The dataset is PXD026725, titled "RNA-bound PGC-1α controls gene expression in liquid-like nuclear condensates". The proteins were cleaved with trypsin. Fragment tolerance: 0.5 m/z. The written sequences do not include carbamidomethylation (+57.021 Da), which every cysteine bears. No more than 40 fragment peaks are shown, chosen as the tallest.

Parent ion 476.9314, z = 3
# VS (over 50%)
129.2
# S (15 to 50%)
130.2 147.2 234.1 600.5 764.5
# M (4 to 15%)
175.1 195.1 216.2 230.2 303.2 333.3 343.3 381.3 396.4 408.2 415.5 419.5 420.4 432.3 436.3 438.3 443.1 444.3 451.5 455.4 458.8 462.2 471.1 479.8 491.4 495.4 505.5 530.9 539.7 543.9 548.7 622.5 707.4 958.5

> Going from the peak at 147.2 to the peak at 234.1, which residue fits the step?
The gap amounts to 86.9; the matching residue is serine (S) at residue mass 87.0.

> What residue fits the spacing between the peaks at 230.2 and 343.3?
The observed gap, 113.1, agrees with the residue mass of leucine or isoleucine (L/I), 113.1.

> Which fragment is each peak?
147.2 [y1]; 234.1 [y2]; 333.3 [y3]; 420.4 [y4]; 491.4 [y5]; 707.4 [y7]; 764.5 [y8]; 451.5 [y9^2]; 958.5 [y10]; 479.8 [y10^2]; 543.9 [y11^2]; 600.5 [y12^2]; 230.2 [b2]; 343.3 [b3]; 505.5 [b10^2]; 129.2 [y1-H2O]; 216.2 [y2-H2O]; 396.4 [b8-H2O^2]

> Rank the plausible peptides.
TKLKGHGSEASVSK (99%)

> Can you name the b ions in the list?
b2, b3 and b10.

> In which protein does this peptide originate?
Leucine zipper protein 1 (Luzp1, Q8R4U7), residues 375 to 388; the same sequence is also encoded elsewhere (other genes: 1).

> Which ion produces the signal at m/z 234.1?
That's y2 at m/z 234.1, in other words the last 2 residues (SK), charge 1+.